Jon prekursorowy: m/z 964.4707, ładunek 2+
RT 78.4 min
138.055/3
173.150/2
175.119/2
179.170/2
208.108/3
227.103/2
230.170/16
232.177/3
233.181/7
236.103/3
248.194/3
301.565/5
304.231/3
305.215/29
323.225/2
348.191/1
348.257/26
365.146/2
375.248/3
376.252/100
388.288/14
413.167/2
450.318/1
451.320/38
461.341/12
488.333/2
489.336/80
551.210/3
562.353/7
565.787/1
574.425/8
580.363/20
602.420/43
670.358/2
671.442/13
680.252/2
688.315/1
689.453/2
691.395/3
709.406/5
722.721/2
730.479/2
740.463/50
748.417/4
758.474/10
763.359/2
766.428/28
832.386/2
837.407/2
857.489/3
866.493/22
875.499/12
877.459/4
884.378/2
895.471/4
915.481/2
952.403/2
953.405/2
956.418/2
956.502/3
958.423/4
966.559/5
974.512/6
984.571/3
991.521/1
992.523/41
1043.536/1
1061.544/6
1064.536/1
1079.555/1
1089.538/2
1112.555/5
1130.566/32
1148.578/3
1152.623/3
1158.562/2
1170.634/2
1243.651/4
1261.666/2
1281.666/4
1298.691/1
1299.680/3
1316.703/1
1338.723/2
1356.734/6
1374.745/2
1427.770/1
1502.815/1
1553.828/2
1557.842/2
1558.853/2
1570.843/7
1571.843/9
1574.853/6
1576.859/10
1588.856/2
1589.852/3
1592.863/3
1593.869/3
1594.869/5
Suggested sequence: [+304.2071]-ALLS[+79.9663]S[+79.9663]PEGEEK[+304.2071], probability 0.99
Molecular formula: C65[13C]14H134N14[15N]4O32P2; Intensity explained: 58%; Stretches of unproven order: none
Peak assignments: 376.252 b1 | 489.336 b2 | 602.420 b3 | 992.523 y6 | 451.320 y1 | 305.215 whole tag | 766.428 y4 | 348.257 a1 | 580.363 y2 | 671.442 b4-H3PO4 | 461.341 a2 | 574.425 a3 | 562.353 y2-H2O | 974.512 y6-H2O | 1061.544 y7-H3PO4 | 709.406 y3 | 877.459 y5-H2O | 895.471 y5 | 748.417 y4-H2O | 691.395 y3-H2O | 227.103 internal PE | 915.481 p-H3PO4++ | 413.167 internal PEGE | 1064.536 b7-H3PO4

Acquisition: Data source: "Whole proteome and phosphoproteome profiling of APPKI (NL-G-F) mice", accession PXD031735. The biological material was derived from Mus musculus. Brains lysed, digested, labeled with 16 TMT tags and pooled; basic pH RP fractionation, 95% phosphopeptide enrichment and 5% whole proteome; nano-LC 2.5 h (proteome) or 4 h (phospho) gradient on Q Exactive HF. The sample: material: brain. For digestion, trypsin was used. MS/MS on Q Exactive HF, fragmentation by HCD.